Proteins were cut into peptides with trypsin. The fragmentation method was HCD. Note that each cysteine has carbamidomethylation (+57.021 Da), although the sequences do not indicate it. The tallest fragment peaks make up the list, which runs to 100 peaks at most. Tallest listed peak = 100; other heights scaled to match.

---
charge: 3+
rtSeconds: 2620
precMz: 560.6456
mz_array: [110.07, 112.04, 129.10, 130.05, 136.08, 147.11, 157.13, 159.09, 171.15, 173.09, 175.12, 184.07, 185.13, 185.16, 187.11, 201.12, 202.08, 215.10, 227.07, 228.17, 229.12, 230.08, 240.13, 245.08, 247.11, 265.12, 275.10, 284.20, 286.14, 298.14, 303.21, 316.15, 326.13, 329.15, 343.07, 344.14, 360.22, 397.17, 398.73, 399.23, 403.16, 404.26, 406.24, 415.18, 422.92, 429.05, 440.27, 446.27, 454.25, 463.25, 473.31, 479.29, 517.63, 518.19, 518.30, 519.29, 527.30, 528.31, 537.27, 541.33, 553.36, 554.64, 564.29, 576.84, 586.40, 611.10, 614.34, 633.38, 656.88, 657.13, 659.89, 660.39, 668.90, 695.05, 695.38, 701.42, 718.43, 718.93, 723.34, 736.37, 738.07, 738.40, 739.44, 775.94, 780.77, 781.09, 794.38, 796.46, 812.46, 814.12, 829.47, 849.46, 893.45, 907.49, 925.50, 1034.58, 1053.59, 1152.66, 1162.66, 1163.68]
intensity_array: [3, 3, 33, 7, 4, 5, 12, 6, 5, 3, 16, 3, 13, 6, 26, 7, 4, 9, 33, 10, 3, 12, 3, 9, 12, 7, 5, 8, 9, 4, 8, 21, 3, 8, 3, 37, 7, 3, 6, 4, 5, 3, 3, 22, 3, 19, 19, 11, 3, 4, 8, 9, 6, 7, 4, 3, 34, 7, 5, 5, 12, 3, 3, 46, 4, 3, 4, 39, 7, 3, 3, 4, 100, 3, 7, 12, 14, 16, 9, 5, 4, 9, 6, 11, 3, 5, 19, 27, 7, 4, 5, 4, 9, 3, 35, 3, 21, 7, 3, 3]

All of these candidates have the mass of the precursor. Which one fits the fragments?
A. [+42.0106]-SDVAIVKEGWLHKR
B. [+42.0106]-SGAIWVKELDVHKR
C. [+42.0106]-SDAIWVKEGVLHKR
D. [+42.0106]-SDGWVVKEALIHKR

Option A.

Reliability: 0.99
What each peak is:
175.12 y1
303.21 y2
440.27 y3
553.36 y4
739.44 y5
796.46 y6
398.73 y6++
925.50 y7
463.25 y7++
1053.59 y8
527.30 y8++
1152.66 y9
576.84 y9++
633.38 y10++
668.90 y11++
446.27 y11+++
718.43 y12++
479.29 y12+++
775.94 y13++
517.63 y13+++
130.05 b1
245.08 b2
344.14 b3
415.18 b4
564.29 b10++
907.49 y7-H2O
454.25 y7-H2O++
518.30 y8-H2O++
659.89 y11-H2O++
660.39 y11-NH3++
227.07 b2-H2O
326.13 b3-H2O
397.17 b4-H2O
738.40 b7-NH3
316.15 a3
554.64 parent-H2O+++
157.13 internal AI-CO
185.13 internal AI
187.11 internal DV-CO
215.10 internal DV
228.17 internal VK
284.20 internal VAI
286.14 internal DVA
110.07 immonium H
159.09 immonium W
718.93 y12++ isotope